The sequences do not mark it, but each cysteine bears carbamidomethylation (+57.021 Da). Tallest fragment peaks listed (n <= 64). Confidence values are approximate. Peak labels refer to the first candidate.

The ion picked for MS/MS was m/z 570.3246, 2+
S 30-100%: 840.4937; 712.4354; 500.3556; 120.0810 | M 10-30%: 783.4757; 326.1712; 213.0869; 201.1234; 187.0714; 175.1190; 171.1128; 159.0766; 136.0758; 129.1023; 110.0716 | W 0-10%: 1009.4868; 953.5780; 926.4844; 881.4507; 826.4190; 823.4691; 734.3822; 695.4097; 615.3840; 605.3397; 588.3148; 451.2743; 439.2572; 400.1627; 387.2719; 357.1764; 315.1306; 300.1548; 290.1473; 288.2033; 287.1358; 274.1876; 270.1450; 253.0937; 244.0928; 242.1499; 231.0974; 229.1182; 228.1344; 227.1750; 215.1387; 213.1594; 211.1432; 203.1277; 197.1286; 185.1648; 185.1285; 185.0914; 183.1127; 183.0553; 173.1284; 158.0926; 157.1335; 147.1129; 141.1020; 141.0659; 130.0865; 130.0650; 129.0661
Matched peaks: 175.1190 [y1], 274.1876 [y2], 387.2719 [y3], 500.3556 [y4], 615.3840 [y5], 712.4354 [y6], 783.4757 [y7], 840.4937 [y8], 953.5780 [y9], 187.0714 [b2], 300.1548 [b3], 357.1764 [b4], 158.0926 [y1-NH3], 695.4097 [y6-NH3], 823.4691 [y8-NH3], 159.0766 [a2], 129.0661 [internal GA], 157.1335 [internal AI-CO], 171.1128 [internal IG], 185.0914 [internal PD-CO], 185.1285 [internal AI], 185.1648 [internal LV-CO], 201.1234 [internal DL-CO], 213.0869 [internal PD], 213.1594 [internal LV], 227.1750 [internal LL], 229.1182 [internal DL], 242.1499 [internal AIG], 326.1712 [internal PDL], 439.2572 [internal PDLL]
Match: DAIGAPDLLVR
Reliability: confident
Modifications: none | Elemental formula: C50H86N14O16 | Calculated mass: 1138.6346 Da | Matched intensity: 71% | Cleavages seen: 9 of 10 | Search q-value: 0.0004

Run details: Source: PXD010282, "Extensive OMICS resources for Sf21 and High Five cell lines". Species in the dataset: Spodoptera frugiperda and Trichoplusia ni. Experimental condition: strain: Sf21; material: cells; extract: tryptic peptides, high pH reversed-phase prefractionated; method: MaxQuant Andromeda peak list, HCD FTMS. Digestion: trypsin. The software merged each recognised isotope cluster into one peak at charge 1.